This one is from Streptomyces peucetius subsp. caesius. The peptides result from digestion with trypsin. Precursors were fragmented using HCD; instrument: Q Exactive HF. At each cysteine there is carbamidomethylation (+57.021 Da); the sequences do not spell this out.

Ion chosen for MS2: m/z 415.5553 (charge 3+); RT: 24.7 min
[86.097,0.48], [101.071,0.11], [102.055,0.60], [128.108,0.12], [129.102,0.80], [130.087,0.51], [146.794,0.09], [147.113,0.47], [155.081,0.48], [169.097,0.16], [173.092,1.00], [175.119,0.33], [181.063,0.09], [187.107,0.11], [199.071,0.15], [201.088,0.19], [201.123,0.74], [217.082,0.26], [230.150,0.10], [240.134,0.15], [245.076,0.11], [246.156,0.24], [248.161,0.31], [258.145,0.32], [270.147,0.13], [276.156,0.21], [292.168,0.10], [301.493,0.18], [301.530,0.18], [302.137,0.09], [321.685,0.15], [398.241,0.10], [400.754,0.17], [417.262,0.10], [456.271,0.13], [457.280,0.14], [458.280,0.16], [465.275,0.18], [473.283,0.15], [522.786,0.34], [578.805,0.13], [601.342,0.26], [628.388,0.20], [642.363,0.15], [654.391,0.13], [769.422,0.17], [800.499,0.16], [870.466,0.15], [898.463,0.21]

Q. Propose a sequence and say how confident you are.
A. AEDEGVRIVEK
Confidence: almost certain, 99%

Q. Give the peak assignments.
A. {"173.09": "a2+", "129.10": "y1-H2O+", "102.06": "E immonium", "130.09": "y1-NH3+", "86.10": "L/I immonium", "147.11": "y1+", "522.79": "y9++", "258.15": "y2-H2O+", "276.16": "y2+", "201.09": "b2+", "465.28": "y8++", "400.75": "y7++", "800.50": "y7+", "456.27": "y8-H2O++"}

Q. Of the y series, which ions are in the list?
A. y1, y2, y7, y8 and y9.

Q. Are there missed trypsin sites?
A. Missed cleavage count: 1; located after R7.

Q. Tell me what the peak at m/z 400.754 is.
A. Ion y7++ is the peak at m/z 400.754: the last 7 residues (GVRIVEK), charge 2+.

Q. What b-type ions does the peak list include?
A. b2.